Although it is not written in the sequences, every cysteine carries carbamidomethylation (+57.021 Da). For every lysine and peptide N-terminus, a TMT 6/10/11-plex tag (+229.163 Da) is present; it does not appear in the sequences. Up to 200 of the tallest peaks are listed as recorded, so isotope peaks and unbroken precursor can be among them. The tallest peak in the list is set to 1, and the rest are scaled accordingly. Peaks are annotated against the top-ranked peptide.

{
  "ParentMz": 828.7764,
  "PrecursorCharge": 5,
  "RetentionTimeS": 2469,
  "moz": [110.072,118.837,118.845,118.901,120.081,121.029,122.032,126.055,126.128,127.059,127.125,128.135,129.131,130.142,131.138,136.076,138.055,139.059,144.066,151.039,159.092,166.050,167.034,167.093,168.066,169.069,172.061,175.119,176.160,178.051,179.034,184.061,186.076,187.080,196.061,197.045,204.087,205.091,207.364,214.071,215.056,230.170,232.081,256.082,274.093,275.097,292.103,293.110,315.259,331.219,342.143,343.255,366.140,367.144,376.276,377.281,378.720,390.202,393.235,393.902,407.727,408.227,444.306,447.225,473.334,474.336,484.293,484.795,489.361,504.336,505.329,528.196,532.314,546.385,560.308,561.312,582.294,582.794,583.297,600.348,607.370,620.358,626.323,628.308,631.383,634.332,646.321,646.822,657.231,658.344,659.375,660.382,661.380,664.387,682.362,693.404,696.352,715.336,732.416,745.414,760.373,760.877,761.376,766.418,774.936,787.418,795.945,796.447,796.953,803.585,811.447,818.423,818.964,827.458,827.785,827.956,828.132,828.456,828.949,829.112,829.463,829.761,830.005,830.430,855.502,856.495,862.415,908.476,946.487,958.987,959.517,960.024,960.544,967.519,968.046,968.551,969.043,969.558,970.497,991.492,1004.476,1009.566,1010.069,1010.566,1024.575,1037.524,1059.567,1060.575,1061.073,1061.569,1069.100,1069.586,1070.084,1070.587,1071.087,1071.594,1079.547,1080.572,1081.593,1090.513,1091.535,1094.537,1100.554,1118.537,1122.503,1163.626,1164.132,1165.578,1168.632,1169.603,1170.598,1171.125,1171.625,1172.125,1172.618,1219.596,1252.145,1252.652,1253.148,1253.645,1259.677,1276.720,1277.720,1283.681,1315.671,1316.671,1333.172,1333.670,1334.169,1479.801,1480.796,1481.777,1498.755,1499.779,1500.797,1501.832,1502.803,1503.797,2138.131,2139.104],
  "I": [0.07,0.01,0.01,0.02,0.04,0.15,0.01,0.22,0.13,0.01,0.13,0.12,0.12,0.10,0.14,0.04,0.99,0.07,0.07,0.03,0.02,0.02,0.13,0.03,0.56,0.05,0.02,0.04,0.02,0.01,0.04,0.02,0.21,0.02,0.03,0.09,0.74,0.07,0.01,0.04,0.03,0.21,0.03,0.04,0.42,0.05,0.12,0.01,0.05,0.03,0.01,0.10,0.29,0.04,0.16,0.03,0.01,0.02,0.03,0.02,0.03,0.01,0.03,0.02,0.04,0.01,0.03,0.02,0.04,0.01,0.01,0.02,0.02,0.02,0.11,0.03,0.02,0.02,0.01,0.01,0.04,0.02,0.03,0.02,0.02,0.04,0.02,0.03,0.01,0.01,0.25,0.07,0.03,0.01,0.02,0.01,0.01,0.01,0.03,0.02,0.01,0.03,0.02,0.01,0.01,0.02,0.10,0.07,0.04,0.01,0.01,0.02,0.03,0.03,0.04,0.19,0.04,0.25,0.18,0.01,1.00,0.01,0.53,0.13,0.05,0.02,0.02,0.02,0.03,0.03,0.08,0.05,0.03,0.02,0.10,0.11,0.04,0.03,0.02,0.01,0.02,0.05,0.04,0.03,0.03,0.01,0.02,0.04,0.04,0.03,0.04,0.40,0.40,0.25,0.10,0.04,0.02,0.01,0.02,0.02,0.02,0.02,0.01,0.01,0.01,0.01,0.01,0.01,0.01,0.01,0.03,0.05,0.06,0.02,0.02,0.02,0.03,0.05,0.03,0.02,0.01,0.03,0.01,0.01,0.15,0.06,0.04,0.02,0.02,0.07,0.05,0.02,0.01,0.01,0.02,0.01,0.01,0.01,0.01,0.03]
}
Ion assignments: y1 = 376.276, y6 = 967.519, y9 = 1276.720, b1 = 390.202, b2 = 447.225, b3 = 560.308, b4 = 659.375, b6 = 855.502, a3 = 532.314, a4 = 631.383, oxonium HexNAc fragment = 138.055, oxonium HexNAc fragment = 144.066, oxonium HexNAc-2H2O = 168.066, oxonium HexNAc-H2O = 186.076, oxonium HexNAc = 204.087, oxonium NeuAc-H2O = 274.093, oxonium NeuAc = 292.103, oxonium HexHexNAc = 366.140, oxonium Hex2HexNAc = 528.196, Y0(2+) = 968.046, Y1(2+) = 1069.586, Y2(2+) = 1171.125, Y3(2+) = 1252.145, Y4(2+) = 1333.172, imm(Y) = 136.076, whole tag = 230.170, reporter ion = 126.128, reporter ion = 127.125, reporter ion = 128.135, reporter ion = 129.131, reporter ion = 130.142, reporter ion = 131.138, oxonium HexNAc fragment isotope = 139.059, oxonium HexNAc-2H2O isotope = 169.069, oxonium HexNAc-H2O isotope = 187.080, oxonium HexNAc isotope = 205.091, oxonium NeuAc-H2O isotope = 275.097, oxonium NeuAc isotope = 293.110, oxonium HexHexNAc isotope = 367.144, y1 isotope = 377.281, b3 isotope = 561.312, b4 isotope = 660.382, b4 2nd isotope = 661.380, Y0(2+) isotope = 968.551, Y1(2+) isotope = 1070.084, Y1(2+) 2nd isotope = 1070.587, Y1(2+) 3rd isotope = 1071.087, Y2(2+) isotope = 1171.625, Y2(2+) 2nd isotope = 1172.125, Y2(2+) 3rd isotope = 1172.618, Y3(2+) isotope = 1252.652, Y3(2+) 2nd isotope = 1253.148, Y3(2+) 3rd isotope = 1253.645, y9 isotope = 1277.720, Y4(2+) isotope = 1333.670, Y4(2+) 2nd isotope = 1334.169
Match: CGLVPVLAENYN[Glycan:HexNAc4Hex5NeuAc2]K
Est. probability: 90%
Other candidates: none close
Mods: an N-glycan of composition HexNAc4Hex5NeuAc2 on N12
Molecular formula: C165[13C]8H281N25[15N]2O85S
Intensity explained: 53%
Source protein: Serotransferrin (TF, P02787)
Protein positions: 421-433
Observed mass: 4138.846 Da
Order taken from the database: P5-V6, A8-N12

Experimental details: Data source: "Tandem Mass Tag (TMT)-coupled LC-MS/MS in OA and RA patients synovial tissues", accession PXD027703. Taxon: Homo sapiens. Sample details: run type: fraction series; material: synovial tissue; mixed groups: rheumatoid arthritis pools and osteoarthritis pools; extract: high pH reversed-phase peptide fraction. Cleaved with trypsin. How were the spectra acquired? On Q Exactive, using HCD.